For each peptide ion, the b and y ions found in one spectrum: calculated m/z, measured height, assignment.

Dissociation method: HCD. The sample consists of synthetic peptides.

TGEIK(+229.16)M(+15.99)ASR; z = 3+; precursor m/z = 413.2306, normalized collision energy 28
[
159.076; I=36 [b2]
175.119; I=7 [y1]
240.615; I=2 [y4(2+)]
262.151; I=13 [y2]
288.119; I=35 [b3]
333.188; I=17 [y3]
379.734; I=5 [b5(2+)]
401.203; I=4 [b4]
419.244; I=100 [y5(2+)]
475.786; I=65 [y6(2+)]
480.223; I=26 [y4]
540.308; I=61 [y7(2+)]
568.818; I=86 [y8(2+)]
]

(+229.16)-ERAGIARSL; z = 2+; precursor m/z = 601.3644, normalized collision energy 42
[
132.102; I=15 [y1]
219.134; I=38 [y2]
322.190; I=6 [b4(2+)]
359.213; I=47 [b1]
375.235; I=9 [y3]
378.732; I=9 [b5(2+)]
414.250; I=15 [b6(2+)]
422.262; I=42 [y8(2+)]
446.272; I=11 [y4]
492.301; I=100 [b7(2+)]
515.314; I=42 [b2]
535.817; I=67 [b8(2+)]
559.356; I=3 [y5]
586.351; I=14 [b3]
616.378; I=20 [y6]
643.372; I=8 [b4]
687.415; I=38 [y7]
756.457; I=9 [b5]
827.494; I=30 [b6]
843.516; I=6 [y8]
]

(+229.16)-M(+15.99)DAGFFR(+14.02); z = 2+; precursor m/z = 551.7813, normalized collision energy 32
[
189.135; I=84 [y1]
336.203; I=5 [y2]
377.206; I=8 [b1]
492.233; I=27 [b2]
540.293; I=10 [y4]
563.270; I=4 [b3]
611.330; I=100 [y5]
620.291; I=11 [b4]
726.357; I=30 [y6]
767.360; I=28 [b5]
914.428; I=16 [b6]
]

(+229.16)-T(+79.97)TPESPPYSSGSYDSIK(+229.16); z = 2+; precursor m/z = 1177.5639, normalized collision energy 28
[
376.276; I=58 [y1]
411.184; I=76 [b1]
489.360; I=12 [y2]
512.232; I=50 [b2]
576.392; I=100 [y3]
691.419; I=9 [y4]
738.327; I=30 [b4]
765.388; I=32 [y12(2+)]
825.359; I=48 [b5]
854.482; I=6 [y5]
921.952; I=15 [y15(2+)]
998.536; I=13 [y7]
1085.568; I=24 [y8]
1172.600; I=21 [y9]
1182.528; I=7 [b8]
1335.663; I=4 [y10]
1432.716; I=12 [y11]
1529.769; I=91 [y12]
1616.801; I=23 [y13]
1778.736; I=12 [b14]
1842.896; I=49 [y15]
1943.944; I=19 [y16]
]

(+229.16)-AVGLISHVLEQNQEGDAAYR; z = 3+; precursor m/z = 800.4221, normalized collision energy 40
[
175.119; I=23 [y1]
301.207; I=15 [b1]
338.182; I=6 [y2]
400.276; I=14 [b2]
409.219; I=5 [y3]
454.282; I=33 [b7(2+)]
457.297; I=34 [b3]
480.257; I=59 [y4]
503.816; I=13 [b8(2+)]
560.358; I=4 [b9(2+)]
570.381; I=83 [b4]
595.283; I=2 [y5]
624.879; I=3 [b10(2+)]
652.305; I=18 [y6]
683.465; I=58 [b5]
688.909; I=1 [b11(2+)]
770.497; I=100 [b6]
781.348; I=8 [y7]
907.556; I=5 [b7]
909.406; I=6 [y8]
1006.625; I=1 [b8]
1023.449; I=9 [y9]
1151.508; I=8 [y10]
1280.550; I=10 [y11]
1393.634; I=14 [y12]
1492.703; I=4 [y13]
]

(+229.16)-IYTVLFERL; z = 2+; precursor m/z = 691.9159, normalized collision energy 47
[
132.102; I=5 [y1]
288.203; I=35 [y2]
339.203; I=2 [y5(2+)]
343.254; I=76 [b1]
506.318; I=54 [b2]
564.314; I=15 [y4]
607.365; I=100 [b3]
677.398; I=6 [y5]
706.434; I=55 [b4]
776.466; I=3 [y6]
819.518; I=20 [b5]
877.514; I=4 [y7]
966.586; I=2 [b6]
1040.578; I=8 [y8]
]